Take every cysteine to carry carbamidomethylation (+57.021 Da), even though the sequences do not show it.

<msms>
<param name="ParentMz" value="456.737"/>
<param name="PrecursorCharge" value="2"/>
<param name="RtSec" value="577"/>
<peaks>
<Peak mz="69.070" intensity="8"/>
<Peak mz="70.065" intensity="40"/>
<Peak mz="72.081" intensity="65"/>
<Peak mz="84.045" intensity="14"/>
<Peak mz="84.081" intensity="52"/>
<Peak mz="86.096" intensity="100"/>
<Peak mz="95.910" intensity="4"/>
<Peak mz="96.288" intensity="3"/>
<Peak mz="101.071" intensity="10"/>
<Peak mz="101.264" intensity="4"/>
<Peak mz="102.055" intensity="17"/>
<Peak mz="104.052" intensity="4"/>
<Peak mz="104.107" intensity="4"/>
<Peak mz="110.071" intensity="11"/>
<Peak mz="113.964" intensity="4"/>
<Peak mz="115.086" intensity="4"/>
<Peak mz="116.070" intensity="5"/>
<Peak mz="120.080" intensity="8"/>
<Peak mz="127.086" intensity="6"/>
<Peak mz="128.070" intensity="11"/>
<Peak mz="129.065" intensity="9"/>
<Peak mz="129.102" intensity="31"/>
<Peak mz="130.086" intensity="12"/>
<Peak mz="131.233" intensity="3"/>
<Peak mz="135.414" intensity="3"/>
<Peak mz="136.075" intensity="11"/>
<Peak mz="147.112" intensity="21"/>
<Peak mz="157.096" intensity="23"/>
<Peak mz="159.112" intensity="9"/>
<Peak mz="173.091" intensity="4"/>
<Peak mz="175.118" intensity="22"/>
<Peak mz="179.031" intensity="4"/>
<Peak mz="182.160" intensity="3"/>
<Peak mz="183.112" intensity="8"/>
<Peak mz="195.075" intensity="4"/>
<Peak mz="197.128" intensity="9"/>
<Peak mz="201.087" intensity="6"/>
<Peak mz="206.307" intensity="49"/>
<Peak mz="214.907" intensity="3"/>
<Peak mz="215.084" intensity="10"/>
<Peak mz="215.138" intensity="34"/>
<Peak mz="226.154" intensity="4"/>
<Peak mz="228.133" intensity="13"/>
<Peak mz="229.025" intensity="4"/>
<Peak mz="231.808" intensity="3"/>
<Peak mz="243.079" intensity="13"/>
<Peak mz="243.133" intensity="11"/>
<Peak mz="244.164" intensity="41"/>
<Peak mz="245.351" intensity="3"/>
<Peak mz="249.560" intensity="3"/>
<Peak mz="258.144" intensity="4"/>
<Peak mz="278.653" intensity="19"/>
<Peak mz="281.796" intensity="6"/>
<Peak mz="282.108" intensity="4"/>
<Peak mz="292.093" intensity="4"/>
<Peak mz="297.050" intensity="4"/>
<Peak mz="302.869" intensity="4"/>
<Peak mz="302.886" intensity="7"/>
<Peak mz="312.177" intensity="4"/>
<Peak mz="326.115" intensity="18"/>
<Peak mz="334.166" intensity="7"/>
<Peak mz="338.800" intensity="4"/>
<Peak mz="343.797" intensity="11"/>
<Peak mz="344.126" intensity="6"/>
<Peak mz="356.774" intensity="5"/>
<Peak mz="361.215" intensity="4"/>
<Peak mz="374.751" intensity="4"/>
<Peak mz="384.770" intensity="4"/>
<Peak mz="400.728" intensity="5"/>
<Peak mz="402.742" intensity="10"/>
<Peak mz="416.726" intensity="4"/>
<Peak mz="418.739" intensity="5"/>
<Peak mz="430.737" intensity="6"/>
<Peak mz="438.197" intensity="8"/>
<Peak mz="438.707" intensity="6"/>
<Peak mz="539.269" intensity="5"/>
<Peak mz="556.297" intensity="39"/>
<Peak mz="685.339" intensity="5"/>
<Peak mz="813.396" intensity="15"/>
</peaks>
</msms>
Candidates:
#1 VGAEPFHR | 98%
Mods: none | Theoretical neutral mass: 911.4613 Da | Share of listed intensity explained: 35% | Bonds covered: 6 of 7 | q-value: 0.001 | From protein: Serine dehydratase-like (Sdsl, Q8R238) | Residues: 9-16 | Organism: Mus musculus | Precursor neutral mass: 911.459 Da | Residues whose order the peaks leave open: P5-F6
Identified fragments: 70.065 = immonium P, 72.081 = immonium V, 84.045 = immonium E-H2O, 102.055 = immonium E, 110.071 = immonium H, 120.080 = immonium F, 129.102 = a2, 157.096 = b2, 175.118 = y1, 228.133 = b3, 278.653 = y4(2+), 312.177 = y2, 334.166 = y5-H2O(2+), 539.269 = y4-NH3, 556.297 = y4, 685.339 = y5, 813.396 = y7

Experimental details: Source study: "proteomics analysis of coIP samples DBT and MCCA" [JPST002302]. The origin of the sample is Mus musculus. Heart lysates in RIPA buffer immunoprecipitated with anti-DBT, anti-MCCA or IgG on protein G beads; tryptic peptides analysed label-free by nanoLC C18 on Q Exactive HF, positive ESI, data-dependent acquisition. Conditions of this sample: treatment: anti-DBT antibody pull-down. Enzymatic digestion was performed using trypsin. Ion dissociation was performed by HCD.